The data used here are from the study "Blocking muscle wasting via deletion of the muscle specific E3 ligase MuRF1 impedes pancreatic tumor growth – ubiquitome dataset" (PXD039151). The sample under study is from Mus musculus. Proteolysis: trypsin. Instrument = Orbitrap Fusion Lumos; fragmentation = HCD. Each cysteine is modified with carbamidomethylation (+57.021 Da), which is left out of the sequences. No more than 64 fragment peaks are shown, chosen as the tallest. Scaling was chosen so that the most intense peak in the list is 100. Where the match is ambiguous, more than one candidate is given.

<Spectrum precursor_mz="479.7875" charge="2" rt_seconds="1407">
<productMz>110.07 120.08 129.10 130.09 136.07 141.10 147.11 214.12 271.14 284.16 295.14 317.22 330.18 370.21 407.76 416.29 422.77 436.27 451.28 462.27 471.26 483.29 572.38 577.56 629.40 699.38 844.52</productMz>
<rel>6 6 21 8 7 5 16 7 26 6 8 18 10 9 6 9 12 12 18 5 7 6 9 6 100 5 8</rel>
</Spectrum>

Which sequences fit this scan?
SK[+114.0429]GGVVGIK (confidence 99%)

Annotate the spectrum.
147.11 is y1 | 317.22 is y3 | 416.29 is y4 | 572.38 is y6 | 629.40 is y7 | 436.27 is y8(2+) | 330.18 is b2 | 699.38 is b7 | 129.10 is y1-H2O | 130.09 is y1-NH3 | 214.12 is GGV internal

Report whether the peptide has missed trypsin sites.
No missed cleavages.

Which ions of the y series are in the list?
y1, y3, y4, y6, y7 and y8.

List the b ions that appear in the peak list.
b2 and b7.